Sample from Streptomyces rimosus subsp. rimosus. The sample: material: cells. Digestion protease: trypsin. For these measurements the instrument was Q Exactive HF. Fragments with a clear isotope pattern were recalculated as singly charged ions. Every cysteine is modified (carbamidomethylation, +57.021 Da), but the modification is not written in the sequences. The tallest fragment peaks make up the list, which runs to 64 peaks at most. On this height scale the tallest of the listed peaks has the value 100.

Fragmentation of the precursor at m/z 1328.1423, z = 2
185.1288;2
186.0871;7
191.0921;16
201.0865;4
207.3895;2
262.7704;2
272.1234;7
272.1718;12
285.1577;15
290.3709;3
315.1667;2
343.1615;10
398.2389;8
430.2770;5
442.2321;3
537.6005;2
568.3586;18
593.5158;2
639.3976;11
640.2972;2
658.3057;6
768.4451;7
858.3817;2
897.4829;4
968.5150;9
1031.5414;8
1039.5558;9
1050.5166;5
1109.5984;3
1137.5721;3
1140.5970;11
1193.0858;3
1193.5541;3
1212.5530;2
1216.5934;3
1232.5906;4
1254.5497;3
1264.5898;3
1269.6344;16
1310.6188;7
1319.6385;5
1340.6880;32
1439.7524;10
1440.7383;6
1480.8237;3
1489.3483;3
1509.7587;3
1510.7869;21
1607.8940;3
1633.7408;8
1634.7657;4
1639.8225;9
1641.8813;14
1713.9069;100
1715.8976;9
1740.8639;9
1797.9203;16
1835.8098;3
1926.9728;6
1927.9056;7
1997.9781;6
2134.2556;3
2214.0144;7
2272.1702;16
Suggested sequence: AEAAVDTAEGTEAVAETAAEEAPAKPR, confident
Mods: none
Elemental formula: C110H179N31O45
Precursor mass error: +1.1 ppm
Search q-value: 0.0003
Organism: Streptomyces rimosus
Neutral mass: 2654.270 Da
Ions assigned:
201.0865  b2
272.1234  b3
272.1718  y2
315.1667  a4
343.1615  b4
442.2321  b5
568.3586  y5
639.3976  y6
640.2972  b7-H2O
658.3057  b7
768.4451  y7
858.3817  b9
897.4829  y8
968.5150  y9
1039.5558  y10
1140.5970  y11
1232.5906  b26-NH3^2+
1269.6344  y12
1319.6385  precursor-NH3^2+
1340.6880  y13
1439.7524  y14
1510.7869  y15
1639.8225  y16
1740.8639  y17
1797.9203  y18
1926.9728  y19
1997.9781  y20
2214.0144  y22